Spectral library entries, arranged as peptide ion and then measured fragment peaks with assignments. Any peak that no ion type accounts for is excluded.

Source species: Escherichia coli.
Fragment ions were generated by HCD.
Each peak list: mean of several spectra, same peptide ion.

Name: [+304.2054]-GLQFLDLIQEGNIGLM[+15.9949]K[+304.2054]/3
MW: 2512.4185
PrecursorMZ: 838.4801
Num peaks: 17
101.072 44 imm(Q)
102.056 23 imm(E)
104.054 14 imm(M)
305.212 37 tag ion
362.235 17 b1+
376.191 14 internal FLD
451.320 64 y1+
475.319 33 b2+
534.356 16 y2-CH4SO+
598.358 17 y2+
603.380 51 b3+
704.466 34 y4-CH4SO+
750.450 32 b4+
768.465 39 y4+
978.563 100 b6+
1091.651 56 b7+
1204.736 25 b8+
Certainty: confident, 99%

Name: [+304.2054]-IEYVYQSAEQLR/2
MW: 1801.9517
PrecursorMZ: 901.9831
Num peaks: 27
101.072 12 imm(Q)
136.077 40 imm(Y)
158.093 16 y1-NH3+
175.120 66 y1+
271.178 9 y2-NH3+
288.205 10 y2+
292.131 10 internal YQ
305.211 43 tag ion
390.301 25 a1+
416.264 26 y3+
418.297 100 b1+
519.345 11 a2+
545.309 7 y4+
547.341 64 b2+
616.348 10 y5+
682.411 13 a3+
703.378 21 y6+
710.405 38 b3+
809.474 29 b4+
831.437 19 y7+
972.534 10 b5+
994.501 53 y8+
1093.570 30 y9+
1256.637 51 y10+
1367.669 10 y11-H2O+
1368.662 10 y11-NH3+
1385.682 91 y11+
Certainty: confident, 99%

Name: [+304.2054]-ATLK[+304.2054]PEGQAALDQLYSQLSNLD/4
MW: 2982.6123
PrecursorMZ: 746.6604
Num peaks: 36
101.072 35 imm(Q)
102.056 8 imm(E)
134.046 9 y1+
136.077 65 imm(Y)
183.115 8 internal LS-H2O
200.141 12 internal NL-CO
201.125 8 internal LS
202.084 13 internal SN
216.100 23 internal SQ
227.104 9 internal PE
228.136 8 internal NL
229.120 10 y2-H2O+
242.152 6 internal QL
244.094 14 internal DQ
247.131 16 y2+
284.126 6 internal PEG
305.211 14 tag ion
315.169 9 internal LSN
329.185 9 internal SQL
357.180 11 internal LDQ
376.249 19 b1+
379.164 6 internal YSQ
412.186 14 internal PEGQ
477.300 7 b2+
483.223 8 internal PEGQA
511.846 100 b4++
590.384 8 b3+
624.896 10 b6++
717.436 27 b8++
752.954 31 b9++
788.473 47 b10++
845.018 15 b11++
902.531 29 b12++
966.560 32 b13++
1022.690 11 b4+
1023.098 10 b14++
Certainty: confident, 99%

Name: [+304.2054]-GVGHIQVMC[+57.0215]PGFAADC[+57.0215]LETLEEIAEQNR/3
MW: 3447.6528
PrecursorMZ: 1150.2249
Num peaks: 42
101.072 16 imm(Q)
110.072 20 imm(H)
133.044 16 imm(C(cam))
155.083 27 internal PG
175.120 21 y1+
302.152 23 internal PGF
305.211 23 tag ion
315.114 18 internal C[+57.0215]PG
328.195 35 b4++
362.232 17 b1+
373.188 16 internal PGFA
384.738 27 b5++
417.222 19 y3+
448.768 100 b6++
461.303 18 b2+
498.302 70 b7++
518.324 17 b3+
546.267 17 y4+
559.256 19 internal PGFAAD
563.822 19 b8++
617.304 34 y5+
627.391 16 a4+
643.838 24 b9++
655.385 55 b4+
720.875 16 b11++
730.388 25 y6+
768.471 36 b5+
859.429 23 y7+
896.529 29 b6+
988.475 33 y8+
995.599 31 b7+
1101.563 19 y9+
1126.638 34 b8+
1202.610 32 y10+
1286.666 25 b9+
1331.654 29 y11+
1444.733 11 y12+
1445.750 11 y12+ M+1
1604.780 16 y13+
1719.797 14 y14+
1790.829 18 y15+
1861.873 12 y16+
Certainty: confident, 99%